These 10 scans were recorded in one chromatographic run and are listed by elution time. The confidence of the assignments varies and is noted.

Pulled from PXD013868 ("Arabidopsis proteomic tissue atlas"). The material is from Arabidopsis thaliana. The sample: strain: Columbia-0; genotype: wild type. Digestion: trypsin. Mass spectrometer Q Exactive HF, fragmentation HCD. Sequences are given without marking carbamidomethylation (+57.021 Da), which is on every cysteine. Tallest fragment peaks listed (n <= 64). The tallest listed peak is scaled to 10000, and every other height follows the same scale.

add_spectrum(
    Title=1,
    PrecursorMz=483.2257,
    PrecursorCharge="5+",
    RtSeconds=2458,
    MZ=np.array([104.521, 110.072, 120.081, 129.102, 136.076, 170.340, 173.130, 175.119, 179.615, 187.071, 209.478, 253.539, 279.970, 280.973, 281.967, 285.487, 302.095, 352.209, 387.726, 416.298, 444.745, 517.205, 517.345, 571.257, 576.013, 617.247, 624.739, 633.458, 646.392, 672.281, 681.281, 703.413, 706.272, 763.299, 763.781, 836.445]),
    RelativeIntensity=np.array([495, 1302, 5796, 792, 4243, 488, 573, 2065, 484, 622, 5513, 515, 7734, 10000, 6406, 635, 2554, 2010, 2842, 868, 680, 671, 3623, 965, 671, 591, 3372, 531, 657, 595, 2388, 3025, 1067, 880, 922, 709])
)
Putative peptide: ISERDEYHDTDYNAGETLKR
Match confidence: probable
Formula: C101H154N30O39
Precursor mass error: -2.8 ppm
Marked peaks: 110.072 [immonium H]; 136.076 [immonium Y]; 173.130 [a2]; 175.119 [y1]; 352.209 [y6^2]; 387.726 [y7^2]; 416.298 [y3]; 444.745 [y8^2]; 517.205 [internal-YHDT]; 517.345 [y4]; 646.392 [y5]; 672.281 [b11-H2O^2]; 681.281 [b11^2]; 703.413 [y6]

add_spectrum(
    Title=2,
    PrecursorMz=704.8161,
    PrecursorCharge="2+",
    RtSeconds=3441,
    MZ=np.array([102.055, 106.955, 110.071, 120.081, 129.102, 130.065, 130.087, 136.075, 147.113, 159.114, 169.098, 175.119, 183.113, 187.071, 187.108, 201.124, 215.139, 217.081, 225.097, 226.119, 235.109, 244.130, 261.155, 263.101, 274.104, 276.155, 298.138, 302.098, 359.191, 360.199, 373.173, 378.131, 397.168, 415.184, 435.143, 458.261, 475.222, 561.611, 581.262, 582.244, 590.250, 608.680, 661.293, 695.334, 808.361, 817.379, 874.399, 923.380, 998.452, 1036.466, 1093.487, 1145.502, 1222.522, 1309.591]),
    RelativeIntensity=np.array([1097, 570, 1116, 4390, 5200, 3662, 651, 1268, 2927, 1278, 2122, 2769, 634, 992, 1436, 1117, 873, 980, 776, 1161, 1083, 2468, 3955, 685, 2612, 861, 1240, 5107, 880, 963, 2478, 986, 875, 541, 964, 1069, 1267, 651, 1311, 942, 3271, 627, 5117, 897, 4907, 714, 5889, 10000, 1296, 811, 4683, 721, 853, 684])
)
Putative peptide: VSEGIDFADDNAR
Match confidence: probable
Formula: C58H89N17O24
Precursor mass error: -6.4 ppm
Marked peaks: 102.055 [immonium E]; 120.081 [immonium F]; 159.114 [a2]; 169.098 [b2-H2O]; 175.119 [y1]; 187.071 [internal-EG]; 187.108 [b2]; 217.081 [internal-SE]; 235.109 [internal-DF-CO]; 263.101 [internal-DF]; 274.104 [internal-SEG]; 298.138 [b3-H2O]; 302.098 [internal-ADD]; 360.199 [y3]; 373.173 [b4]; 415.184 [internal-EGID]; 475.222 [y4]; 590.250 [y5]; 661.293 [y6]; 808.361 [y7]; 923.380 [y8]; 1036.466 [y9]; 1093.487 [y10]; 1222.522 [y11]; 1309.591 [y12]

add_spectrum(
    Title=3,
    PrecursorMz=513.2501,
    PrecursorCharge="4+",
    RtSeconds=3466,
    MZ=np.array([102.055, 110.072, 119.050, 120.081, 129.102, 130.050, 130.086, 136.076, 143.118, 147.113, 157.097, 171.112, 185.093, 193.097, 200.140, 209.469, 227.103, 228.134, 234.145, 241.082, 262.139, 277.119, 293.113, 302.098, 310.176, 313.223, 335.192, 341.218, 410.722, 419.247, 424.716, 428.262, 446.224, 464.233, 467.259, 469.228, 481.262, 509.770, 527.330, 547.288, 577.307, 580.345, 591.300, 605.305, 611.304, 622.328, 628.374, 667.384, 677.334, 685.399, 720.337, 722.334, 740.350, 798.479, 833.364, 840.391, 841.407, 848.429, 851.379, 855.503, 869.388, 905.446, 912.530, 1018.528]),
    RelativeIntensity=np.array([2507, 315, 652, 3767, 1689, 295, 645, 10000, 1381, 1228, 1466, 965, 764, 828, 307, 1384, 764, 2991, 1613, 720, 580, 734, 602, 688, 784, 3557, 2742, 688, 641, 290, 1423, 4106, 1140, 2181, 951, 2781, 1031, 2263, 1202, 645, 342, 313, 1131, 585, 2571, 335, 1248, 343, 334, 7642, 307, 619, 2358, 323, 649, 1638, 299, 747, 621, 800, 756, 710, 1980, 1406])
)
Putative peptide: KIHENPELGYEEFETSK
Match confidence: secure
Formula: C91H136N22O32
Precursor mass error: +1.1 ppm
Marked peaks: 102.055 [immonium E]; 110.072 [immonium H]; 120.081 [immonium F]; 129.102 [y1-H2O]; 130.086 [y1-NH3]; 136.076 [immonium Y]; 143.118 [internal-LG-CO]; 147.113 [y1]; 171.112 [internal-LG]; 227.103 [internal-PE]; 234.145 [y2]; 277.119 [internal-EF]; 293.113 [internal-YE]; 335.192 [y3]; 424.716 [b7^2]; 446.224 [y4-H2O]; 464.233 [y4]; 481.262 [b8^2]; 509.770 [b9^2]; 591.300 [b10^2]; 605.305 [b5-NH3]; 611.304 [y5]; 622.328 [b5]; 720.337 [b12^2]; 722.334 [y6-H2O]; 740.350 [y6]; 848.429 [b7]; 851.379 [y7-H2O]; 869.388 [y7]; 1018.528 [b9]

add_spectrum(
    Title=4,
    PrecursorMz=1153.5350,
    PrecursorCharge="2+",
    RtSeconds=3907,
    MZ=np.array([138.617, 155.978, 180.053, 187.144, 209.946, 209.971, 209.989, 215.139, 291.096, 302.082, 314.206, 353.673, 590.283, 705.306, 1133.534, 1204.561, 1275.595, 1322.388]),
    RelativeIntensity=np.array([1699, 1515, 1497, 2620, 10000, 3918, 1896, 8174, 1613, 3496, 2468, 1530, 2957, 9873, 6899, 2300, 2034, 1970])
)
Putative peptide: TIVAGNGTDDSAATDLVDGEEQK
Match confidence: probable
Formula: C93H152N26O42
Precursor mass error: -0.1 ppm
Marked peaks: 187.144 [a2]; 215.139 [b2]; 314.206 [b3]; 590.283 [y5]; 705.306 [y6]; 1133.534 [y10]; 1204.561 [y11]; 1275.595 [y12]

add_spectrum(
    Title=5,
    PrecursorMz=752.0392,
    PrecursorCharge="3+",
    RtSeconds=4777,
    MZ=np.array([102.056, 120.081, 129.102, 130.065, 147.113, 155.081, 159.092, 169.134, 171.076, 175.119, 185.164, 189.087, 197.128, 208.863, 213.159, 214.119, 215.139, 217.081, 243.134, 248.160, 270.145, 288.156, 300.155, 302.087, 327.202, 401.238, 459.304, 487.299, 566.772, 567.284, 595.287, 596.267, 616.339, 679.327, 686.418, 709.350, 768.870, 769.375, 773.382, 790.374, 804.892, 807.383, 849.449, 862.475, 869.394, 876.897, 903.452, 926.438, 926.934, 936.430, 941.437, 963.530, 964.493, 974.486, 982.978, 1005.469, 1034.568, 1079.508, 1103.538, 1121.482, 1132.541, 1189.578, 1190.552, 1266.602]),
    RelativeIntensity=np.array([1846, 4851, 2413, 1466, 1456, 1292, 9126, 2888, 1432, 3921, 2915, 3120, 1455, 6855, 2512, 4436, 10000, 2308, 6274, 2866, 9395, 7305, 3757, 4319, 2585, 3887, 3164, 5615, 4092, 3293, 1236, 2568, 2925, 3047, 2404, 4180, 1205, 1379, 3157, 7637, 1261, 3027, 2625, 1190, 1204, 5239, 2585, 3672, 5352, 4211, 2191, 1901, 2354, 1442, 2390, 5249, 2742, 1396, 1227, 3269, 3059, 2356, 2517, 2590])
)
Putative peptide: LSEEHIPMLTEALGDEDKAR
Match confidence: probable
Formula: C95H156N26O35S
Precursor mass error: +0.5 ppm
Marked peaks: 102.056 [immonium E]; 175.119 [y1]; 567.284 [b10-H2O^2]; 596.267 [b5]; 709.350 [b6]; 773.382 [y14^2]; 790.374 [y7]; 903.452 [y8]; 974.486 [y9]; 1103.538 [y10]
Probable second peptide in the scan: SKGDDDLFWGPVEQSTQDTK (3+, m/z 751.68): 147.113 [y1]; 248.160 [y2]; 679.327 [y6]; 807.383 [y7]; 936.430 [y8]; 1121.482 [b10]; 1132.541 [y10]

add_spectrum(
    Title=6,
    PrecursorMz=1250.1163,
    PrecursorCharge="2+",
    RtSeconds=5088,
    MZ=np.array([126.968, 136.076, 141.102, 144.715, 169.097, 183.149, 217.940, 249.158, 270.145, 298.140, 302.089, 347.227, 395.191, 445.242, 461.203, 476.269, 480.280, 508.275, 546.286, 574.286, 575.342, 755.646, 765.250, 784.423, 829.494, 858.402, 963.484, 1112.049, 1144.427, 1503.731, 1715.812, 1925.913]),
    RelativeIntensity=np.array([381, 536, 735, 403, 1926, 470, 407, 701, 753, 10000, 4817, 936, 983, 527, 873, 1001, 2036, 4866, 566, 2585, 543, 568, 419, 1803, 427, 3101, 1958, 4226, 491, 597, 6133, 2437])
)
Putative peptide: YLPAEPIPDTNDQQDNLVESIK
Match confidence: probable
Formula: C109H171N27O40
Precursor mass error: +0.2 ppm
Marked peaks: 136.076 [immonium Y]; 141.102 [internal-PA-CO]; 169.097 [internal-PA]; 249.158 [a2]; 298.140 [internal-PAE]; 347.227 [y3]; 395.191 [internal-PAEP]; 445.242 [b4]; 476.269 [y4]; 508.275 [internal-PAEPI]; 574.286 [b5]; 575.342 [y5]; 784.423 [b7]; 858.402 [y15^2]; 963.484 [y17^2]; 1112.049 [y20^2]; 1503.731 [y13]; 1715.812 [y15]; 1925.913 [y17]

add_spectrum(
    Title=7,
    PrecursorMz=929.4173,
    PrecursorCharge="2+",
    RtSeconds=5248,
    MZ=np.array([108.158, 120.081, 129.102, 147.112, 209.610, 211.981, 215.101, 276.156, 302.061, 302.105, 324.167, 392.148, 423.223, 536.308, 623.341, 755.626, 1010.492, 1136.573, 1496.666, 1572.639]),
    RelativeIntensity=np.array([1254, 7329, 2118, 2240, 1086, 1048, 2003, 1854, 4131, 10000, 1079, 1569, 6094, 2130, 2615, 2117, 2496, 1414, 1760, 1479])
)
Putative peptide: VDFEDNQNCLSLFEK
Match confidence: secure
Formula: C80H120N20O29S
Precursor mass error: -2.7 ppm
Marked peaks: 120.081 [immonium F]; 129.102 [y1-H2O]; 147.112 [y1]; 215.101 [b2]; 276.156 [y2]; 423.223 [y3]; 536.308 [y4]; 623.341 [y5]; 1010.492 [y8]; 1496.666 [y12]

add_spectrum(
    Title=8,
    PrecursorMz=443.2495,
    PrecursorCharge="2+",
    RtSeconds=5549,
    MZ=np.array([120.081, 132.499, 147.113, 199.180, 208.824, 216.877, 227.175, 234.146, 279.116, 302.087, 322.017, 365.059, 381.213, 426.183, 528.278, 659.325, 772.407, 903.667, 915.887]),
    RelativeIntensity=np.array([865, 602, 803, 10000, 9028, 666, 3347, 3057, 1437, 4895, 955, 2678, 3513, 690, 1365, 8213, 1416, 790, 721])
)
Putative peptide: LLMFFSK
Match confidence: secure
Formula: C44H68N8O9S
Precursor mass error: +1.6 ppm
From protein: UBP1-associated protein 2A (UBA2A, Q9LES2)
Marked peaks: 120.081 [immonium F]; 147.113 [y1]; 199.180 [a2]; 227.175 [b2]; 234.146 [y2]; 279.116 [internal-MF]; 381.213 [y3]; 426.183 [internal-MFF]; 528.278 [y4]; 659.325 [y5]; 772.407 [y6]

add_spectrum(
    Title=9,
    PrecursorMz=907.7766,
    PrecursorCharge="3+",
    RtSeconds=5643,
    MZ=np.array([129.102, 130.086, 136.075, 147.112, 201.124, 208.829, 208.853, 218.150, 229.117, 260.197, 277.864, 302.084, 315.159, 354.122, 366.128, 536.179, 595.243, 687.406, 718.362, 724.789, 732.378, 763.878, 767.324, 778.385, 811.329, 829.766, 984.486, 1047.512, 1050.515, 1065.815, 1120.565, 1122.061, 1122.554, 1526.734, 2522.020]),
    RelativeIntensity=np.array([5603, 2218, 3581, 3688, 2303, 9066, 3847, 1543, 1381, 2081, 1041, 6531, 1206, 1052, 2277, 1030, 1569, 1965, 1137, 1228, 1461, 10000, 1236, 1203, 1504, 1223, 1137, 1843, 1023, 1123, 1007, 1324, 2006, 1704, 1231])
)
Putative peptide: YDSIM[+15.9949]QSLQLPPHFATEISEEAAK
Match confidence: uncertain
Marked peaks: 129.102 [y1-H2O]; 130.086 [y1-NH3]; 136.075 [immonium Y]; 147.112 [y1]; 201.124 [y2-NH3]; 218.150 [y2]; 366.128 [b3]; 763.878 [b13^2]; 1122.061 [y20^2]; 1122.554 [y20^2 13C]; 1526.734 [b13]

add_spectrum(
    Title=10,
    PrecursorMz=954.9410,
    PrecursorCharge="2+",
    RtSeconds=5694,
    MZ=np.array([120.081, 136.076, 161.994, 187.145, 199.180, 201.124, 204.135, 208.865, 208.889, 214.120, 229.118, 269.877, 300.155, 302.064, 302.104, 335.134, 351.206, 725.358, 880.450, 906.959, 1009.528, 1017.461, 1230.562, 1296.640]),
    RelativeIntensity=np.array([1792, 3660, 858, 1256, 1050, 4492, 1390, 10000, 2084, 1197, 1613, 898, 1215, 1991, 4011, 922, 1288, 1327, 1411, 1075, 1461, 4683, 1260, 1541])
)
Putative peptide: DIASEYNVYEQM[+15.9949]VFGK
Match confidence: probable
Formula: C85H125N19O29S
Precursor mass error: +3.3 ppm
From protein: Alanine-tRNA ligase (At2g45060, Q94AZ5)
Marked peaks: 120.081 [immonium F]; 136.076 [immonium Y]; 201.124 [a2]; 204.135 [y2]; 229.118 [b2]; 300.155 [b3]; 351.206 [y3]; 725.358 [y6]; 1017.461 [y8]; 1230.562 [y10]